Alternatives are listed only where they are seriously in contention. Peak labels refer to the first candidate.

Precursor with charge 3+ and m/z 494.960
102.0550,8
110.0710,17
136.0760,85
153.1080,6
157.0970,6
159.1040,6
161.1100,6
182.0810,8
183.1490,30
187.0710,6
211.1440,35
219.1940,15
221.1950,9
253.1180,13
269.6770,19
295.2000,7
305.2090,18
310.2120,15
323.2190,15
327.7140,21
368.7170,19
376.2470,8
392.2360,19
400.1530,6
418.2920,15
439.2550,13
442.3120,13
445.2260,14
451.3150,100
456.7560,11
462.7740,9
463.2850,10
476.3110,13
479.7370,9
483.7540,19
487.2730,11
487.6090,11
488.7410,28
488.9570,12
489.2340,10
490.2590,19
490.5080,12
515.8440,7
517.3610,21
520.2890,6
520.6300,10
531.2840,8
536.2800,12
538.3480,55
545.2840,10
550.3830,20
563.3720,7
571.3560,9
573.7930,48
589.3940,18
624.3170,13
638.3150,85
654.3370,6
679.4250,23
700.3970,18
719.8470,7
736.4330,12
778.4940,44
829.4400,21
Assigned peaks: 102.0550 [imm E], 110.0710 [imm H], 305.2090 [intact tag], 327.7140 [b3++], 392.2360 [b4++], 418.2920 [b1], 456.7560 [b5++], 483.7540 [y8++], 488.9570 [precursor-H2O+++], 517.3610 [b2], 571.3560 [y5], 700.3970 [y6], 829.4400 [y7]
Leading candidate: (itraq8)-IVHQ(deam)ESPVLR
Probability correct: 0.95
Molecular formula: C59[13C]7H111N18[15N]O19
Monoisotopic mass: 1481.8509 Da
Explained intensity: 18%
Cleavages seen: 5 of 9
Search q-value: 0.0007
Protein: Glutamine amidotransferase domain-containing protein (PTTT1_LOCUS51732, A0A8J9TNB6)
Species: Phaeodactylum tricornutum
Observed mass: 1481.858 Da

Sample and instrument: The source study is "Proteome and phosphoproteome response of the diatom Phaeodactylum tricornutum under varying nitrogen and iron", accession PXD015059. The origin of the sample is Phaeodactylum tricornutum. The sample: material: cells. Proteins were digested with trypsin. Source instrument: LTQ Orbitrap Velos.